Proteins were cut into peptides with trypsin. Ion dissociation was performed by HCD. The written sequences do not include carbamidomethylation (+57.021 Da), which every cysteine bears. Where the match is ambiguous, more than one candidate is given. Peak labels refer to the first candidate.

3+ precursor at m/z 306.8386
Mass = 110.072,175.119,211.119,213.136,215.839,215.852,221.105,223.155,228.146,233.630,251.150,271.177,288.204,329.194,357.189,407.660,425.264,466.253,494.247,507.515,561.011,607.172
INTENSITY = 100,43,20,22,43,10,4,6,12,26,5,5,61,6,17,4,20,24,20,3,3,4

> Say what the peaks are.
110.072 → H immonium
175.119 → y1
211.119 → b2-NH3
213.136 → y3++
223.155 → internal HL-CO
228.146 → b2
251.150 → internal HL
271.177 → y2-NH3
288.204 → y2
329.194 → a3
357.189 → b3
425.264 → y3
466.253 → a4
494.247 → b4

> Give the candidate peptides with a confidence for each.
AREHHLR [0.99]

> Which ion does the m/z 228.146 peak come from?
The annotation at m/z 228.146 is b2, which stands for the first 2 residues (AR), charge 1+.